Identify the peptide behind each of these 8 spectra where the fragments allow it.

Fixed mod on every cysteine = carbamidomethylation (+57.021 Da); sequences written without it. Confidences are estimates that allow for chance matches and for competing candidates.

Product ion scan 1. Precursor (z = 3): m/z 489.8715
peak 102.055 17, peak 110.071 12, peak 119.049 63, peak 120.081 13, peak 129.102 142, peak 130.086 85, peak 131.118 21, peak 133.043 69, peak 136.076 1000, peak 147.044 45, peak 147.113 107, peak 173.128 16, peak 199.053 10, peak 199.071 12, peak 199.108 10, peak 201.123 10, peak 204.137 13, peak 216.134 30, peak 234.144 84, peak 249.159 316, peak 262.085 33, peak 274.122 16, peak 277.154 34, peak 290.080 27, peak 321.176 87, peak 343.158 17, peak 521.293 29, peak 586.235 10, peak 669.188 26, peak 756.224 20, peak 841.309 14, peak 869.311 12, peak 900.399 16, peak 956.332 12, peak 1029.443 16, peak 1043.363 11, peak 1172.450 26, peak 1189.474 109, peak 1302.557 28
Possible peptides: no peptide assigned

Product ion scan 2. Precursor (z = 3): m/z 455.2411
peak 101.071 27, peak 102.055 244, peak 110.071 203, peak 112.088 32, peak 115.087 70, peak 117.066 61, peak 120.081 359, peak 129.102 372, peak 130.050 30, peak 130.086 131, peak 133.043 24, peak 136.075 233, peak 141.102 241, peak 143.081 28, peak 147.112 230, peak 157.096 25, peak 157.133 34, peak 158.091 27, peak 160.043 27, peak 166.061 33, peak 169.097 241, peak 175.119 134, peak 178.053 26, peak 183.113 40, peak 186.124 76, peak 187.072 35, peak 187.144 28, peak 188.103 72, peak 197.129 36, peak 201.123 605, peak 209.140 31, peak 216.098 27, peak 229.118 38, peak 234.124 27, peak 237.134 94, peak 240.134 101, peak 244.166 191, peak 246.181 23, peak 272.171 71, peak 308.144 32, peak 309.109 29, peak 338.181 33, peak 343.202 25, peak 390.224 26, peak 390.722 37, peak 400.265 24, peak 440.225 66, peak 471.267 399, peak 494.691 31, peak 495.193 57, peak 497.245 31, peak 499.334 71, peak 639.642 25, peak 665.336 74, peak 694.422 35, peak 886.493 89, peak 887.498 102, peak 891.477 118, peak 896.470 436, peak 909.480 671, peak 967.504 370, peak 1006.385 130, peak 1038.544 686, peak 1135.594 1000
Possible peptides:
1) DLPAAPGRDPAAGR (confidence 30%)
Explained peaks: y12 1135.594, y11 1038.544, a2 201.123, y9 896.470, y5 471.267, y10 967.504, internal PA 169.097, internal PA-CO 141.102, y1 175.119, internal PAA 240.134, internal AA-CO 115.087, y9-NH3^2 440.225, b2 229.118, R-NH3 immonium 112.088, internal AA 143.081, y1-NH3 158.091

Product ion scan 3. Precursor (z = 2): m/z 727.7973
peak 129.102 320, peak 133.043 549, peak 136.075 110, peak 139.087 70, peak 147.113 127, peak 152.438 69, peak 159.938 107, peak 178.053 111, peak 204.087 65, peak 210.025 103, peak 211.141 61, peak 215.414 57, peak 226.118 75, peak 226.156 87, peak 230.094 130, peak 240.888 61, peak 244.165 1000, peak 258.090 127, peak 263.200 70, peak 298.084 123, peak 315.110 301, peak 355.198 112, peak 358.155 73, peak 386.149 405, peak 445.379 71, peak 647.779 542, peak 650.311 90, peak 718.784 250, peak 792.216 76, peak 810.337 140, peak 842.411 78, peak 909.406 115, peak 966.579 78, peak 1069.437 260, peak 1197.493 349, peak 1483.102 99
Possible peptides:
1) CPGACVCYNEPK (confidence 99%)
Formula: C59H91N17O20S3 | Theoretical neutral mass: 1453.5788 Da | Intensity explained: 80% | Bonds covered: 9 of 11
Explained peaks: y2 244.165, a1 133.043, y11^2 647.779, b4 386.149, y10 1197.493, y1-H2O 129.102, b3 315.110, y8 1069.437, p-H2O^2 718.784, y6 810.337, a2 230.094, b2 258.090, y1 147.113, y7 909.406, y3-H2O 355.198, Y immonium 136.075, y5 650.311, y2-H2O 226.156, internal PGA 226.118, a4 358.155

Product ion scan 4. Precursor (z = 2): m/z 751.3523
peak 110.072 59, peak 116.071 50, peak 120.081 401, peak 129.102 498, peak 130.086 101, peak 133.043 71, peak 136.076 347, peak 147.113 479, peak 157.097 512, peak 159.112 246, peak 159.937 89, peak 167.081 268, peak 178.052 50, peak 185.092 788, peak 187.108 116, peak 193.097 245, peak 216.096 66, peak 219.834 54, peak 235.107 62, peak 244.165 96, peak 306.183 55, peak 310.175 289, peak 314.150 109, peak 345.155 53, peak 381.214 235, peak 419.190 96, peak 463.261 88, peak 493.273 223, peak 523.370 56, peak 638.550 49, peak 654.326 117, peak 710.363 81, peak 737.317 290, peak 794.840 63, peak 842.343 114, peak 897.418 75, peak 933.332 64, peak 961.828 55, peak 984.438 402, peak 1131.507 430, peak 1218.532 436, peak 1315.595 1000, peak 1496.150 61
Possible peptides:
1) VSPSFSQN[Deamidated]CLAYK (confidence 75%)
2) VSPSFSQ[Deamidated]NCLAYK (confidence 25%)
Explained peaks, assuming the first: y11 1315.595, internal SP 185.092, internal SP-CO 157.097, y1-H2O 129.102, y1 147.113, y10 1218.532, y9 1131.507, y8 984.438, F immonium 120.081, Y immonium 136.076, y2 310.175, internal SP-H2O 167.081, a2 159.112, y3 381.214, y5 654.326, b2 187.108, y1-NH3 130.086, internal SPSF 419.190, y7 897.418, C(cam) immonium 133.043, internal SQ 216.096, internal SF 235.107

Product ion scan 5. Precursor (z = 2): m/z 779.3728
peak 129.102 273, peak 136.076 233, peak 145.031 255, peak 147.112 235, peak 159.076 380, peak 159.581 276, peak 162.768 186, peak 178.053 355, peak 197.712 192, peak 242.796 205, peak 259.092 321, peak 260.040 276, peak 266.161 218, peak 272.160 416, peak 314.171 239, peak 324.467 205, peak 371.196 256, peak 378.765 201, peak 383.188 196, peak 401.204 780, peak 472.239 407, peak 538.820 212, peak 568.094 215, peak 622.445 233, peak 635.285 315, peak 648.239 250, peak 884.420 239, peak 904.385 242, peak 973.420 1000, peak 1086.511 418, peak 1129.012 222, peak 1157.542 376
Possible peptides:
1) TGLEAISNHKETEE (confidence 90%)
Formula: C64H104N18O27 | Theoretical neutral mass: 1556.7318 Da | Intensity explained: 52% | Bonds covered: 6 of 13
Explained peaks: y8 973.420, b4 401.204, y9 1086.511, b3 272.160, b5 472.239, b2 159.076, y10 1157.542, y2-H2O 259.092, y5 635.285, internal LEA 314.171, internal HK 266.161, b4-H2O 383.188

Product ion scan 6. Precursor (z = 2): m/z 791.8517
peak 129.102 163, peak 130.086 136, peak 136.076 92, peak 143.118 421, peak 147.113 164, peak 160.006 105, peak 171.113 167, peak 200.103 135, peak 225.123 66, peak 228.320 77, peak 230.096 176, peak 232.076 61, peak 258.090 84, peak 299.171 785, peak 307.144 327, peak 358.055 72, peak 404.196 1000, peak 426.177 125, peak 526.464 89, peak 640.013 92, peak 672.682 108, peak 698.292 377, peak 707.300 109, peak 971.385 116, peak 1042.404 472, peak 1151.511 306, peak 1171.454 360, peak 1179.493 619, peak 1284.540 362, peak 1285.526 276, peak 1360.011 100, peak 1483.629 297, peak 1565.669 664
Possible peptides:
1) VAQLEAQCQEPCK, carrying a sodium ion in place of a proton (+21.982 Da) at an undetermined site (confidence 90%)
Explained peaks: y3 404.196, b3 299.171, y8 1042.404, a2 143.118, y11-NH3^2 698.292, y10 1284.540, y9 1171.454, y2 307.144, y12 1483.629, internal PC-CO 230.096, b2 171.113, y1 147.113, y1-H2O 129.102, y1-NH3 130.086, internal AQ 200.103, internal PC 258.090

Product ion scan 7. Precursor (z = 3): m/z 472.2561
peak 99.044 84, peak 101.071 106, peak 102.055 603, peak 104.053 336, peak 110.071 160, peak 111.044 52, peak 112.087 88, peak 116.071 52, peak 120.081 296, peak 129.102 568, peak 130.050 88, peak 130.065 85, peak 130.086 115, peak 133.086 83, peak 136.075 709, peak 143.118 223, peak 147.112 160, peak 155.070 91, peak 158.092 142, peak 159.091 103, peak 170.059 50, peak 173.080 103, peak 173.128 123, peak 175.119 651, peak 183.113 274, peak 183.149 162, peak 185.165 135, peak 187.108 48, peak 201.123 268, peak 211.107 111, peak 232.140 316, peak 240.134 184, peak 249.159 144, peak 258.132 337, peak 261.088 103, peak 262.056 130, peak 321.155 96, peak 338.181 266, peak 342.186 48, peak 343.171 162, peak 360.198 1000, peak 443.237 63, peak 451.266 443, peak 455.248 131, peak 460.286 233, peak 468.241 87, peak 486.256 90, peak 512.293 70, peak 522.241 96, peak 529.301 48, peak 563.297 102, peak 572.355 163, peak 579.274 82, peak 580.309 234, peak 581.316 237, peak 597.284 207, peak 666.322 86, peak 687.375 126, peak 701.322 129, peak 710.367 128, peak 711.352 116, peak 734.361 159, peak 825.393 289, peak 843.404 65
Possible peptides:
1) EVEKELDVLQGR (confidence 99%)
Formula: C60H103N17O22 | Theoretical neutral mass: 1413.7464 Da | Intensity explained: 39% | Bonds covered: 7 of 11
Explained peaks: y3 360.198, y1 175.119, a1 102.055, y2 232.140, b7-H2O 825.393, a2 201.123, b5-H2O 597.284, y5 572.355, y3-NH3 343.171, y1-NH3 158.092, b6-H2O 710.367, y6 687.375, b6-NH3 711.352, b2-H2O 211.107, Q immonium 101.071, b4 486.256, R-NH3 immonium 112.087, b4-H2O 468.241, b7 843.404, y3-H2O 342.186, y9^2 529.301

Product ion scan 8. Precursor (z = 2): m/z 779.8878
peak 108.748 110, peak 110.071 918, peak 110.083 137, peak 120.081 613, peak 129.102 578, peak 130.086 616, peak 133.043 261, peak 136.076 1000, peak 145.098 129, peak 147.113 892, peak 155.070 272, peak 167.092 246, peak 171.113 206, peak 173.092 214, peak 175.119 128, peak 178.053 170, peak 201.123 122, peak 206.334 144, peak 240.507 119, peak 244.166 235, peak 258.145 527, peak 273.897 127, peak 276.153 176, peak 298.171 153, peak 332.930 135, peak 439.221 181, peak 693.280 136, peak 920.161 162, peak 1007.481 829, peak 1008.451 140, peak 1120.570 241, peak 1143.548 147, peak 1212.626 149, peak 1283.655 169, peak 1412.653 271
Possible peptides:
1) TASGVNQLVDIYEK plus a sodium ion in place of a proton (+21.982 Da), site not determined (confidence 40%)
Explained peaks: Y immonium 136.076, y1 147.113, b10 1007.481, y1-NH3 130.086, y1-H2O 129.102, y2-H2O 258.145, b13 1412.653, b11 1120.570, b2 173.092, y3 439.221, y2 276.153, y9 1143.548, a2 145.098

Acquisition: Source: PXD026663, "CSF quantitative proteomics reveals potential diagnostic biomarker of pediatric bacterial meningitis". Species of origin: Homo sapiens. Protease: trypsin. Data acquired on Q Exactive. The software merged each recognised isotope cluster into one peak at charge 1.